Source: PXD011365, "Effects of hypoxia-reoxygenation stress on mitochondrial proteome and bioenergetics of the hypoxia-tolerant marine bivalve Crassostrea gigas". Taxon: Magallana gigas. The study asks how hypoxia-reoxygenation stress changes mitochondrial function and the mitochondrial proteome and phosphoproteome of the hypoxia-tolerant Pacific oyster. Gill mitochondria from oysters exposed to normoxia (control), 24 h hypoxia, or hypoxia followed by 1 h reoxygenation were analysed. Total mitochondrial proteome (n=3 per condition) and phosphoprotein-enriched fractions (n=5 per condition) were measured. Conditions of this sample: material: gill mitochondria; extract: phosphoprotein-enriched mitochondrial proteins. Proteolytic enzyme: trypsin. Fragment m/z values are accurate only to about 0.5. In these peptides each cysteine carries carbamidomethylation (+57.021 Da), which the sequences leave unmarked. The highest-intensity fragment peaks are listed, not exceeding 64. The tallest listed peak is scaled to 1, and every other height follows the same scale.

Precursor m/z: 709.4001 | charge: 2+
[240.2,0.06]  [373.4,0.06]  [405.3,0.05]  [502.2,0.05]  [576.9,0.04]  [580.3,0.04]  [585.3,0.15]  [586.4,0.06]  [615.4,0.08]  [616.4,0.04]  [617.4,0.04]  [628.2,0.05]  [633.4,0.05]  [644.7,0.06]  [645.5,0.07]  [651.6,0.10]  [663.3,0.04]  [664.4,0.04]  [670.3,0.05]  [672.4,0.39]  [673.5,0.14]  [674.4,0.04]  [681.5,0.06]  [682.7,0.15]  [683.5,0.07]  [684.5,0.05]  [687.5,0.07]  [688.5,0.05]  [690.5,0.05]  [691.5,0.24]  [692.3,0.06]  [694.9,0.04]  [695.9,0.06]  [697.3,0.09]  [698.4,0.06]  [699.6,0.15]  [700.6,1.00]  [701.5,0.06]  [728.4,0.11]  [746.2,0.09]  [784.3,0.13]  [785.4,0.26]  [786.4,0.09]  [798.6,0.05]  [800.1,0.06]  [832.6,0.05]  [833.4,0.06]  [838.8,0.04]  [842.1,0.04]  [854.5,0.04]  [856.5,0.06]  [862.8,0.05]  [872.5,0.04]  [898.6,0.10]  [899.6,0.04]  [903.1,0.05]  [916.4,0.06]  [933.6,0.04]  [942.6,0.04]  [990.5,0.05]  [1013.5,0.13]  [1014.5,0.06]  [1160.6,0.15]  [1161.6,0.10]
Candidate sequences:
1. EKFDLLSPDILK (0.99)
PTMs: none
Molecular formula: C66H108N14O20
Calculated mass: 1416.7864 Da
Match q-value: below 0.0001
Order not shown by the fragments: E1-K2, P8-D9, I10-K12
Identified fragments:
y3 373.4
y5 585.3
y6 672.4
y7 785.4
y8 898.6
y9 1013.5
y10 1160.6
b3 405.3
b5 633.4
b6 746.2
b7 833.4
b2-H2O 240.2
b4-H2O 502.2
b5-H2O 615.4
b6-H2O 728.4
p-H2O++ 700.6
y5 isotope 586.4
b5-H2O isotope 616.4
y6 isotope 673.5
y7 isotope 786.4
y8 isotope 899.6
y9 isotope 1014.5
y10 isotope 1161.6